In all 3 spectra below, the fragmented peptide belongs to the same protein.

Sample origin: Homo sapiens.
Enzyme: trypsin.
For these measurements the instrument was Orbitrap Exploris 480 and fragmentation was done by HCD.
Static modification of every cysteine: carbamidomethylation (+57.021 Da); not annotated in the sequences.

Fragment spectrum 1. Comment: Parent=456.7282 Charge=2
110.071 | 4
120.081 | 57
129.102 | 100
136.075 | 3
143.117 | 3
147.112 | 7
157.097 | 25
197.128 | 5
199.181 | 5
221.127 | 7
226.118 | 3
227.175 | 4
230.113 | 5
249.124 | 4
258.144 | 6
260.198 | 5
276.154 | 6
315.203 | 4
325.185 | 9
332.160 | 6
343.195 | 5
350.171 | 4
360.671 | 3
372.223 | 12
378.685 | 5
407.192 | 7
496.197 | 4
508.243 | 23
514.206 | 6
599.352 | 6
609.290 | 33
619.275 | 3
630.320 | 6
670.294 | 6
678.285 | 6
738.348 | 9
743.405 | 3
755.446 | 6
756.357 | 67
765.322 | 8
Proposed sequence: GVFTTMEK
Confidence in the match: almost certain
Marked peaks: 120.081 (Imm-F), 129.102 (a2), 147.112 (y1), 157.097 (b2), 221.127 (int. FT-CO), 249.124 (int. FT), 258.144 (y2-H2O), 276.154 (y2), 332.160 (int. FTT-H2O), 350.171 (int. FTT), 378.685 (y6^2), 407.192 (y3), 508.243 (y4), 609.290 (y5), 738.348 (y6-H2O), 756.357 (y6)

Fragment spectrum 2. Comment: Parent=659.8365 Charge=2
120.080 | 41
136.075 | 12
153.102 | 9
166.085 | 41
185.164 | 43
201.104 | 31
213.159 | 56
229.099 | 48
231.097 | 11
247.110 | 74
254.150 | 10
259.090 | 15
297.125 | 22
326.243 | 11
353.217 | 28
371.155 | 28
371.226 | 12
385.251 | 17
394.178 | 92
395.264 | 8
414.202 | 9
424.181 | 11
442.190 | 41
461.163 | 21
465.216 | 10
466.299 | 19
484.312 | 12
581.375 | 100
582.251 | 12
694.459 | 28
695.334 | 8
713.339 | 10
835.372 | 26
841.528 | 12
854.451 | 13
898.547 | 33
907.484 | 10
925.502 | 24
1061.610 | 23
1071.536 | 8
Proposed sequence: VIISAPSADAPMF
Confidence in the match: almost certain
Marked peaks: 120.080 (Imm-F), 166.085 (y1), 185.164 (a2), 201.104 (int. PM-CO), 213.159 (b2), 229.099 (int. PM), 297.125 (y2), 326.243 (b3), 371.155 (int. PSAD), 394.178 (y3), 395.264 (b4-H2O), 442.190 (int. PSADA), 465.216 (y4), 466.299 (b5-H2O), 484.312 (b5), 835.372 (y8), 854.451 (b9), 907.484 (b10-H2O), 925.502 (b10)

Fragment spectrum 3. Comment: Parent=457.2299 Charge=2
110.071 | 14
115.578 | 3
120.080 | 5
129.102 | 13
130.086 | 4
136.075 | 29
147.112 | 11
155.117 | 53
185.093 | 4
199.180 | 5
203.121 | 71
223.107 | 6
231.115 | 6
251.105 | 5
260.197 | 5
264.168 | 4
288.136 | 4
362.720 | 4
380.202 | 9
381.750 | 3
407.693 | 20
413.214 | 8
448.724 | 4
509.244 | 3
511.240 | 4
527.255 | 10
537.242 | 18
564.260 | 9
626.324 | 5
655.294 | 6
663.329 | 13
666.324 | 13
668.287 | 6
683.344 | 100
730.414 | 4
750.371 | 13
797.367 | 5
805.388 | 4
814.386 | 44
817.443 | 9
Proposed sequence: VMGVNHEK
Confidence in the match: almost certain
Marked peaks: 110.071 (Imm-H), 129.102 (y1-H2O), 130.086 (y1-NH3), 147.112 (y1), 203.121 (a2), 231.115 (b2), 288.136 (b3), 407.693 (y7^2), 413.214 (y3), 509.244 (y4-H2O), 527.255 (y4), 626.324 (y5), 666.324 (y6-NH3), 683.344 (y6), 814.386 (y7)

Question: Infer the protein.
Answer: Glyceraldehyde-3-phosphate dehydrogenase (GAPDH, P04406).

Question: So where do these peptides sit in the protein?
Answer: GVFTTMEK (100-107), VIISAPSADAPMF (119-131), VMGVNHEK (132-139).

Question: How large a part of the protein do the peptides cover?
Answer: 9% (29 of 335 residues).